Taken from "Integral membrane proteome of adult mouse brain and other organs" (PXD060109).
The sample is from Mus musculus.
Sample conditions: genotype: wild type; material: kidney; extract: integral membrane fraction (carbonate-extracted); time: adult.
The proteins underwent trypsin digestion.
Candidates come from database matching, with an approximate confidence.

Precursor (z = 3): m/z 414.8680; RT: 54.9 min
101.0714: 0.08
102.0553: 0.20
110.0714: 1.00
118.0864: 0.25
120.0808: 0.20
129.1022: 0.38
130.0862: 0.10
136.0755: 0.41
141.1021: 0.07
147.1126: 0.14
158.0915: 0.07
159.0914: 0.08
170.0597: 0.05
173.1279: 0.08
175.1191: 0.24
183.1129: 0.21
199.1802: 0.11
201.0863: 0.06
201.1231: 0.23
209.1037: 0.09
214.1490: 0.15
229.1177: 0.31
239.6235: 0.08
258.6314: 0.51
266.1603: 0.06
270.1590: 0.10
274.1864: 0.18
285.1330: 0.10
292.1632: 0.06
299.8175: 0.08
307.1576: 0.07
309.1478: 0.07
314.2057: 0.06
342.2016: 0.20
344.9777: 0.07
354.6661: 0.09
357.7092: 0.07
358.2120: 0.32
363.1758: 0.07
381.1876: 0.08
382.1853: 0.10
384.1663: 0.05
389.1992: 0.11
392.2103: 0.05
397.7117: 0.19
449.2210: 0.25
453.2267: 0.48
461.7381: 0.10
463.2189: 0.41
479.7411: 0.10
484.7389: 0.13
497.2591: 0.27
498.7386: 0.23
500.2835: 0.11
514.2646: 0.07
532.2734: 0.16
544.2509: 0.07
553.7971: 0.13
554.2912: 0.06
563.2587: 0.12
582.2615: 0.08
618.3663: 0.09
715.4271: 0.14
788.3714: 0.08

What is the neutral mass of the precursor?
Mass (neutral) 1241.582 Da, computed as (m/z − 1.00728) × 3.

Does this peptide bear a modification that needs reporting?
No.

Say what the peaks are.
118.0864 -> y(1); 266.1603 -> b(2); 381.1876 -> b(3); 544.2509 -> b(4); 788.3714 -> b(6); 463.2189 -> b(7)²⁺; 498.7386 -> b(8)²⁺; 563.2587 -> b(9)²⁺; 229.1177 -> y(2)-H2O; 363.1758 -> b(3)-H2O; 382.1853 -> internal PFH; 453.2267 -> internal PFHA; 102.0553 -> imm. E; 110.0714 -> imm. H; 120.0808 -> imm. F; 136.0755 -> imm. Y

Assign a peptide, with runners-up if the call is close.
* HKDYPFHAEV (almost certain, 99%)

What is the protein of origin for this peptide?
Aldo-keto reductase family 1 member B1 (Akr1b1, P45376), residues 307 to 316.